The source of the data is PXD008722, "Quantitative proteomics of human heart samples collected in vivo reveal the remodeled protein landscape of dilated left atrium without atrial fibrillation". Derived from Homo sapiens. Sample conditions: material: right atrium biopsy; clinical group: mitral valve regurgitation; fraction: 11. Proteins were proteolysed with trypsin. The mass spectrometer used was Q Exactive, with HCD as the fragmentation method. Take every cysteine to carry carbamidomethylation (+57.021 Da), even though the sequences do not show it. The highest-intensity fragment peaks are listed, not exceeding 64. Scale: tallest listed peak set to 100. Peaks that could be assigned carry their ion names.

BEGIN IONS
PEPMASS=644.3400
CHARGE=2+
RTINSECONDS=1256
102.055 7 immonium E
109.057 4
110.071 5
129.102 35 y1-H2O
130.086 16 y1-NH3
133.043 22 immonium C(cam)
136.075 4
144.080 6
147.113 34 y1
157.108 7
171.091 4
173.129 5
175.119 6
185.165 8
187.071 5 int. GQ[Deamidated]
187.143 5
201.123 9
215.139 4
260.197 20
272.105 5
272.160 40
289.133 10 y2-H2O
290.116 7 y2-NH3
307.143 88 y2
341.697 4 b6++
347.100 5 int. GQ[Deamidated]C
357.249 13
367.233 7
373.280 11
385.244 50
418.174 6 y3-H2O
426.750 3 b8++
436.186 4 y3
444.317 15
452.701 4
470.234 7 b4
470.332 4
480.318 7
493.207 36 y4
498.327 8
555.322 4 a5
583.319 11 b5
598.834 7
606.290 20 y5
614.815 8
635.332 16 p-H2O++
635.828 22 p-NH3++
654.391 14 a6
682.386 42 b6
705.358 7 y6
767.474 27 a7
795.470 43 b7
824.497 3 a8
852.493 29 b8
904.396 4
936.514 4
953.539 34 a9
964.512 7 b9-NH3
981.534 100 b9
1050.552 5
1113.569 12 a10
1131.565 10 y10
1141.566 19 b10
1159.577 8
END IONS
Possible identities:
#1 RPSEIVIGQ[Deamidated]CK 0.99
Mods: deamidation on Q9; Error: +0.1 ppm; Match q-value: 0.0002; Organism: Homo sapiens